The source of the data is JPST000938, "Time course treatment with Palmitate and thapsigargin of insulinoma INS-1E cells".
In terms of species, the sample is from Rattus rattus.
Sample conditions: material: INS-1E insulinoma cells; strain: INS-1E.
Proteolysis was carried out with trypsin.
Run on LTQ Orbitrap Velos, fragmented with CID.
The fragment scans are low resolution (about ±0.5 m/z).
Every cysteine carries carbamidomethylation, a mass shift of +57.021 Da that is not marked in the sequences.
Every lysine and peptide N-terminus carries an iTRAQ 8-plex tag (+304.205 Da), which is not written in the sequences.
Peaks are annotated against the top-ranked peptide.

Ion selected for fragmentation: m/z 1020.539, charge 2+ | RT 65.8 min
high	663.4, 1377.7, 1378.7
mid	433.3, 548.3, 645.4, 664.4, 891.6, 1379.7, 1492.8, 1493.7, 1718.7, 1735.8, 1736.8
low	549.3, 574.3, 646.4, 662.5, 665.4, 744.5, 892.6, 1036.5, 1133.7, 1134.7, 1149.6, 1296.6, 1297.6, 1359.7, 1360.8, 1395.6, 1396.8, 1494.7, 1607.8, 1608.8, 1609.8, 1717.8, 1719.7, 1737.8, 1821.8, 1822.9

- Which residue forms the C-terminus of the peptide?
  Arginine, R.

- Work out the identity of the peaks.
  433.3	b1
548.3	b2
549.3	b2+i
574.3	y5
645.4	y6
663.4	b3
664.4	b3+i
744.5	y7
891.6	y8
892.6	y8+i
1036.5	b6
1133.7	y10
1134.7	y10+i
1149.6	b7
1296.6	b8
1297.6	b8+i
1359.7	y12-H2O
1377.7	y12
1378.7	y12+i
1395.6	b9
1396.8	b9+i
1492.8	y13
1493.7	y13+i
1607.8	y14
1608.8	y14+i
1735.8	b13-NH3
1736.8	b13-NH3+i

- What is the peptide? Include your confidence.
  QDDPFELFVAATNIR, 99%

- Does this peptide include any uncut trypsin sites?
  Count: 0.